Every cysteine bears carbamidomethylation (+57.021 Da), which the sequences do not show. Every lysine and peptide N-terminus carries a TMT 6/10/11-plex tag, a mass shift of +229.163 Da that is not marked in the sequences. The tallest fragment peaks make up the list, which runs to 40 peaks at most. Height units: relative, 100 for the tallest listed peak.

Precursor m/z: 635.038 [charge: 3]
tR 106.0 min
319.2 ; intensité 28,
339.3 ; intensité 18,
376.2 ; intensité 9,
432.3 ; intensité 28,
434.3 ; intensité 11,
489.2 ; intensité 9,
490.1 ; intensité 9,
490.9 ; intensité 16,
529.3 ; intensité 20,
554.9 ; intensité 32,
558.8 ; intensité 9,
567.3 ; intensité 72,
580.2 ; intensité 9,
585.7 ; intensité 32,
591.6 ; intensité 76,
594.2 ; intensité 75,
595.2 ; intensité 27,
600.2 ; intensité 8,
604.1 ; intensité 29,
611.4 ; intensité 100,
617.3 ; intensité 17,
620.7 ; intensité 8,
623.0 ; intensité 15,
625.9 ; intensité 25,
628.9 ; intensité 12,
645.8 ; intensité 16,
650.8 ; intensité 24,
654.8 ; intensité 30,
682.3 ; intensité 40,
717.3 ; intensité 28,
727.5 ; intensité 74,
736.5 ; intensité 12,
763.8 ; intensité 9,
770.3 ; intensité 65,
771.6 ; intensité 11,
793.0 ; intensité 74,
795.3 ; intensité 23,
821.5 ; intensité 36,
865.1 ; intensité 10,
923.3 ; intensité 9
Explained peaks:
319.2 → y3
432.3 → y4
682.3 → y6
795.3 → y7
923.3 → y8
567.3 → y10++
529.3 → b2
600.2 → b3
770.3 → b5
490.9 → b7++
554.9 → b8++
611.4 → b9++
654.8 → b10++
736.5 → b11++
793.0 → b12++
821.5 → b13++
865.1 → b14++
645.8 → b10-H2O++
727.5 → b11-H2O++
Assignment: WLAGLPLQLSYLGSR 99%
Modified residues: only the fixed ones | Chemical formula: C87[13C]4H144N21[15N]O22 | Calculated mass: 1902.0930 Da | Share of listed intensity explained: 60% | Bonds covered: 11 of 14 | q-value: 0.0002 | From protein: Testis-expressed protein 10 (Tex10, Q3URQ0) | Species: Mus musculus | Precursor neutral mass: 1902.092 Da | Residues the ladder does not order: W1-L2, G4-L5, P6-L7

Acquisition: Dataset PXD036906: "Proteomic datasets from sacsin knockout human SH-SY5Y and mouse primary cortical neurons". Origin (species): Mus musculus. Proteins were digested with trypsin. Precursor fragmentation: CID. Low-resolution MS/MS; allow 0.5 m/z on fragment masses.